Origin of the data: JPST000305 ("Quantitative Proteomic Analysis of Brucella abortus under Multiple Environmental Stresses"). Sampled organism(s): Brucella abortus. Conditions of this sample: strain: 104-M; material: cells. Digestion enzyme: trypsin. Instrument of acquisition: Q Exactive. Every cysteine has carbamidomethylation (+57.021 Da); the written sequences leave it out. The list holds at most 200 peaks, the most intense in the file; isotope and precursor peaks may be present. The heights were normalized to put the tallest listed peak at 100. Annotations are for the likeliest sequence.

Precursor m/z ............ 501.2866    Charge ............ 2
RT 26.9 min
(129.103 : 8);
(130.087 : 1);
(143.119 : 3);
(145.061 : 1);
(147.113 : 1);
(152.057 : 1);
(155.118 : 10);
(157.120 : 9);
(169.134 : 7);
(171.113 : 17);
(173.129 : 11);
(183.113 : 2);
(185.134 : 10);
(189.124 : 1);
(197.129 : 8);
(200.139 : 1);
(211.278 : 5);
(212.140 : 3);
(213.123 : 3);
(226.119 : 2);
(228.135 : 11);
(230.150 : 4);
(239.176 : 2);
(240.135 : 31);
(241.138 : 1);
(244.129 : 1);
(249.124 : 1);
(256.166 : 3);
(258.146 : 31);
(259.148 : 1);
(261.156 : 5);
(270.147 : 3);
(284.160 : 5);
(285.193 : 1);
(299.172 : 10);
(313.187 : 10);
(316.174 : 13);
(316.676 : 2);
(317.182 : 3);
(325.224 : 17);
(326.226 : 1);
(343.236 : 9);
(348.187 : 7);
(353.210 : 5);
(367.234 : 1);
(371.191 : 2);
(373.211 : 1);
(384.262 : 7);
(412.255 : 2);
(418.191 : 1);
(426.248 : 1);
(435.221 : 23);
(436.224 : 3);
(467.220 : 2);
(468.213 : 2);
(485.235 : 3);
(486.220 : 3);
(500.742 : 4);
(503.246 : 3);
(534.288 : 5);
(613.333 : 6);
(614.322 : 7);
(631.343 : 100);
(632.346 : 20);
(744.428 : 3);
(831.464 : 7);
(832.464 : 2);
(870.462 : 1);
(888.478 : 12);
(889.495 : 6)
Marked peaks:
y1-H2O: 129.103
y1-NH3: 130.087
a2: 143.119
int(GS): 145.061
y1: 147.113
int(PV-CO): 169.134
b2: 171.113
int(PV): 197.129
a3: 230.150
b3-H2O: 240.135
b3-H2O 13C: 241.138
y2-NH3: 244.129
b3: 258.146
b3 13C: 259.148
y2: 261.156
int(PVS): 284.160
y6^2+: 316.174
y6^2+ 13C: 316.676
y3: 348.187
int(PVSS): 371.191
y4-NH3: 418.191
y4: 435.221
y4 13C: 436.224
int(PVSSN): 485.235
y5: 534.288
y6-H2O: 613.333
y6-NH3: 614.322
y6: 631.343
y6 13C: 632.346
y7: 744.428
y8: 831.464
y8 13C: 832.464
y9-H2O: 870.462
y9: 888.478
Top candidate: LGSIPVSSNK, probability 0.99
Elemental formula: C43H76N12O15
Calculated monoisotopic mass: 1000.5553 Da
Neutral mass: 1000.559 Da